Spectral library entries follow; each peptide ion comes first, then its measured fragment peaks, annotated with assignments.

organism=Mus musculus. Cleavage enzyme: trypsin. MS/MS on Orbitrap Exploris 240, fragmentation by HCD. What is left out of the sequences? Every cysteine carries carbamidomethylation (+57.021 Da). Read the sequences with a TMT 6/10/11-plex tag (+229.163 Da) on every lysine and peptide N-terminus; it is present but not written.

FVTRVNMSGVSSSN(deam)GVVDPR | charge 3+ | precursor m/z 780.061
> 110.070 2
> 112.085 2 <Imm-R-NH3>
> 115.085 2
> 140.080 2
> 157.106 1 <y1-H2O>
> 158.090 3 <y1-NH3>
> 175.116 21 <y1>
> 228.100 1
> 230.166 6 <tag ion>
> 248.177 2
> 254.157 3 <y2-H2O>
> 255.141 8 <y2-NH3>
> 272.167 100 <y2>
> 331.156 1 <int SGVS>
> 349.239 1 <a1>
> 376.271 1
> 377.233 4 <b1>
> 473.780 1 <b6(2+)>
> 476.299 2 <b2>
> 525.302 2
> 568.816 1
> 597.329 1
> 611.326 3 <b9(2+)>
> 642.345 2 <y6>
> 646.862 3
> 660.858 3 <b10(2+)>
> 690.377 1
> 704.370 2 <b11(2+)>
> 716.417 3 <b4-NH3>
> 733.890 1
> 734.392 1
> 747.888 4 <b12(2+)>
> 777.407 1
> 777.907 2
> 782.901 1
> 791.403 3 <b13(2+)>
> 800.408 3
> 800.908 3
> 815.486 3 <b5-NH3>
> 839.912 1 <b14-H2O(2+)>
> 840.410 2 <b14-NH3(2+)>
> 848.915 13 <b14(2+)>
> 863.426 2
> 868.422 1 <b15-H2O(2+)>
> 877.425 5 <b15(2+)>
> 912.964 2
> 926.956 2 <b16(2+)>
> 929.526 3 <b6-NH3>
> 1034.007 3 <b18(2+)>
> 1060.563 1 <b7-NH3>
> 1204.617 1 <b9-NH3>
> 1221.637 2 <b9>
> 1292.716 3 <a10>
> 1320.713 1 <b10>
> 1442.687 1
> 1466.772 2
> 1538.705 1
> 1539.704 2
> 1908.890 2
> 1909.875 2
Chance of being right: 0.99